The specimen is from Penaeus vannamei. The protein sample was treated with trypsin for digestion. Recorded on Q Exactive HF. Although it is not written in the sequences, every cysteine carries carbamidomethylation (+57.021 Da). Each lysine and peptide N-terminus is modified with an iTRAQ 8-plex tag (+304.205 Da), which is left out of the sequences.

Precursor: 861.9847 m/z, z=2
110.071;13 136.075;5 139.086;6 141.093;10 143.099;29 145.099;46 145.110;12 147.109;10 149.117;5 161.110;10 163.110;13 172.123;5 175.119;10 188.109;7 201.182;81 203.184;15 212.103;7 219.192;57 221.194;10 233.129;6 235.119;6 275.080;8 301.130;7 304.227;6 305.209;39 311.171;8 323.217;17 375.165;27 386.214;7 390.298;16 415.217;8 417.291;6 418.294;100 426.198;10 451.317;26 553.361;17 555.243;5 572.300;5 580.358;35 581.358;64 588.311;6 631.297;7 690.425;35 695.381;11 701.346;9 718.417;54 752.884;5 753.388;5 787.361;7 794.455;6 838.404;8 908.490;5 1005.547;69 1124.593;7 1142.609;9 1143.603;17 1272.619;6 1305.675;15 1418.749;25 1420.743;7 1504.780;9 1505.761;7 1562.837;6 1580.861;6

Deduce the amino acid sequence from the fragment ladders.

Converting the precursor at m/z 861.9847 (2+) to neutral mass gives 1721.955 Da.

y series (read from the C-terminus; start 19.018, water plus a proton):
y1 451.317: +432.299 = K(+304.21)
y2 580.358: +129.041 = E
y3 695.381: +115.023 = D
y4 794.455: +99.074 = V
y5 908.490: +114.035 = N
y6 1005.547: +97.057 = P
y7 1142.609: +137.062 = H
y8 1305.675: +163.066 = Y
Last y -> MH+ (whole peptide): 417.29 = L/I with the terminal +304.21

With a proton (1.007) as the starting point, the b ladder from the N-terminus reads:
b1 418.294: +417.287 = L/I with the terminal +304.21
b2 581.358: +163.064 = Y
b3 718.417: +137.059 = H
b 1143.603: +425.186 = a stretch that the mass alone does not identify
Beyond the last b ion, up to the whole peptide (MH+, less water): 561.35 = maybe E + K(+304.21); order not shown

The peptide in the match is IYHPNVDEK, at 1721.956 Da by calculation. Telling L from I takes more than these masses.

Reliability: very high
Peaks accounted for: 451.32 = y1, 580.36 = y2, 695.38 = y3, 794.46 = y4, 908.49 = y5, 1005.55 = y6, 1142.61 = y7, 1305.68 = y8, 418.29 = b1, 581.36 = b2, 718.42 = b3, 1143.60 = b7, 572.30 = b7^2, 1124.59 = y7-H2O, 390.30 = a1, 553.36 = a2, 690.43 = a3, 212.10 = PN internal, 235.12 = HP internal, 301.13 = YH internal, 311.17 = PNV internal, 426.20 = PNVD internal, 110.07 = imm. H, 136.08 = imm. Y, 305.21 = intact tag